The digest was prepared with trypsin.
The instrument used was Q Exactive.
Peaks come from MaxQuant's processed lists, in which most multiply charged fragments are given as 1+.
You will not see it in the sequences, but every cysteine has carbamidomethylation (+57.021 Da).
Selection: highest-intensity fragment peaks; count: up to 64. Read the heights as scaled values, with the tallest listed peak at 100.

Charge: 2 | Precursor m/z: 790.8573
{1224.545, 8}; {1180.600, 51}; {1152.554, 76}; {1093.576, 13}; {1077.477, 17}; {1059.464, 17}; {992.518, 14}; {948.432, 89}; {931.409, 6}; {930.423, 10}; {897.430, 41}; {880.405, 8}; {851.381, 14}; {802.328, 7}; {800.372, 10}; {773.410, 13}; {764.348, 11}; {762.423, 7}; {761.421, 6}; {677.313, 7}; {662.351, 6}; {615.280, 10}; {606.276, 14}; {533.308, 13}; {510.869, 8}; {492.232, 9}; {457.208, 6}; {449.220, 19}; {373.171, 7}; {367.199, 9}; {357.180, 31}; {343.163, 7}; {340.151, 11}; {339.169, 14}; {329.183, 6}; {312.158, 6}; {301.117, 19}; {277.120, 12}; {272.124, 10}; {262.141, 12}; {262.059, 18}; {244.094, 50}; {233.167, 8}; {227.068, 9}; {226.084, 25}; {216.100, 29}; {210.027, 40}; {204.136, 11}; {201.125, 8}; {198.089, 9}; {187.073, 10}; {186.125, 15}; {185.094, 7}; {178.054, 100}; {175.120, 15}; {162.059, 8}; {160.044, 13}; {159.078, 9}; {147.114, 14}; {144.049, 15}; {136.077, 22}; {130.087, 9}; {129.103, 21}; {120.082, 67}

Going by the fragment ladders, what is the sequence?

The neutral mass of the precursor (m/z 790.8573, 2+) is 1579.700 Da.

Series: y; read from: C-terminus; start: water plus a proton (19.018):
y1 147.114: +128.096 = K
y2 262.141: +115.027 = D
y4 492.232: +230.091 = maybe E + T, or M + V; order not shown
y5 606.276: +114.044 = N
y6 677.313: +71.037 = A
y7 764.348: +87.035 = S
y8 851.381: +87.033 = S
y9 948.432: +97.051 = P
y10 1077.477: +129.045 = E
y11 1224.545: +147.068 = F
Final y -> MH+: 356.16 = a gap (residues unknown)

b ladder, read from the N-terminal end, beginning with a proton (1.007):
b2 244.094: +243.087 = maybe D + Q, or E + N, or G + W; order not shown
b3 357.180: +113.086 = L/I

Result: [243.087]LFEPSSAN[230.091]DK, incomplete where a mass is shown. Read L as L or I.

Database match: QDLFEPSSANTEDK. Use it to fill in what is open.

243.087: QD, 243.086 by calculation
230.091: TE, 230.090 by calculation
Whole peptide: calculated 1579.700 Da, measured 1579.700.

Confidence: near certain, 99%
Assignments: y1 +K at 147.114 | y2 +D at 262.141 | y4 +TE at 492.232 | y5 +N at 606.276 | y6 +A at 677.313 | y7 +S at 764.348 | y8 +S at 851.381 | y9 +P at 948.432 | y10 +E at 1077.477 | y11 +F at 1224.545 | b2 +QD at 244.094 | b3 +L at 357.180 | y1-H2O at 129.103 | y1-NH3 at 130.087 | y3-H2O at 373.171 | y9-H2O at 930.423 | y9-NH3 at 931.409 | y10-H2O at 1059.464 | b2-H2O at 226.084 | b2-NH3 at 227.068 | b3-H2O at 339.169 | b3-NH3 at 340.151 | b5-H2O at 615.280 | a2 at 216.100 | a3 at 329.183 | int SA at 159.078 | int PS at 185.094 | int PSS at 272.124 | int FE at 277.120 | int PSSA at 343.163 | int PSSAN at 457.208 | immonium F at 120.082